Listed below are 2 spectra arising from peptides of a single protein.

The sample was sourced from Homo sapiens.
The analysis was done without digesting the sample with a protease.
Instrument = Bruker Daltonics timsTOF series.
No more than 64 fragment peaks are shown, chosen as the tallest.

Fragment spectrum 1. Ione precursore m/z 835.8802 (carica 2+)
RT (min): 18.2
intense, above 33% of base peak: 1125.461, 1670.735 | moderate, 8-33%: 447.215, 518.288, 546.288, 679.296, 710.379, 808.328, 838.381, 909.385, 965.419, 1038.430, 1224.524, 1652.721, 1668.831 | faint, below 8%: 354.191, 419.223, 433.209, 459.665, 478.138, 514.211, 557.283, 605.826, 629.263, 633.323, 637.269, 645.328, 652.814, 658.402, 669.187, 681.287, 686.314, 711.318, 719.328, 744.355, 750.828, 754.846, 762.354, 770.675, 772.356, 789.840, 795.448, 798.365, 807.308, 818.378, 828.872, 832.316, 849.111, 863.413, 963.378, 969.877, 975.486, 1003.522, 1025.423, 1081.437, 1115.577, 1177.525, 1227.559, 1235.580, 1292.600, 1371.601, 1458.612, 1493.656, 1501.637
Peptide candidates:
- LGEFVSETESRGSESG: secure, 99%
Fragment assignments:
  419.22 a4
  433.21 internal GEFV
  447.22 b4
  518.29 a5
  546.29 b5
  633.32 b6
  679.30 y7
  686.31 y13^2+
  744.36 b7-H2O
  750.83 y14^2+
  754.85 b14^2+
  762.35 b7
  789.84 b15-NH3^2+
  798.37 b15^2+
  808.33 y8
  863.41 b8
  909.39 y9
  1038.43 y10
  1125.46 y11
  1224.52 y12
  1235.58 b11
  1292.60 b12
  1371.60 y13
  1670.74 precursor

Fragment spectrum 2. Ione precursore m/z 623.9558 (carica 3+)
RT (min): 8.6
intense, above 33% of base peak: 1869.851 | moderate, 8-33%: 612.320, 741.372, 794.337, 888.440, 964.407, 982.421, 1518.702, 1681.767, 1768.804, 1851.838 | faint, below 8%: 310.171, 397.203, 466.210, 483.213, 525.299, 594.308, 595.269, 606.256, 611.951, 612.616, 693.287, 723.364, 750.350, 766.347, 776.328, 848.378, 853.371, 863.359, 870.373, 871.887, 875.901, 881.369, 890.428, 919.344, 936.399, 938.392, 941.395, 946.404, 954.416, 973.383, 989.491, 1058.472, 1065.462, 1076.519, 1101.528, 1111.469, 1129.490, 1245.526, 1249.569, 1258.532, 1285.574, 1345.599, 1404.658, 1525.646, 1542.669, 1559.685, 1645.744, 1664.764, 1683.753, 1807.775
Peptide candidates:
- TSYNRGDSTFESKSYK: secure, 99%
Fragment assignments:
  310.17 y2
  397.20 y3
  525.30 y4
  594.31 y5-H2O
  612.32 y5
  723.36 y6-H2O
  741.37 y6
  766.35 a7
  776.33 b7-H2O
  794.34 b7
  853.37 b15-H2O^2+
  863.36 b8-H2O
  875.90 y15-H2O^2+
  881.37 b8
  888.44 y7
  954.42 a9
  964.41 b9-H2O
  982.42 b9
  989.49 y8
  1076.52 y9
  1111.47 b10-H2O
  1129.49 b10
  1258.53 b11
  1404.66 y12
  1518.70 y13
  1542.67 b14-H2O
  1664.76 y14-NH3
  1681.77 y14
  1768.80 y15
  1869.85 precursor

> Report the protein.
Fibrinogen alpha chain (FGA, P02671).

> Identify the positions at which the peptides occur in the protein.
LGEFVSETESRGSESG (537-552), TSYNRGDSTFESKSYK (587-602).

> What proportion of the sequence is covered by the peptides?
They cover 32 of 866 residues (4%).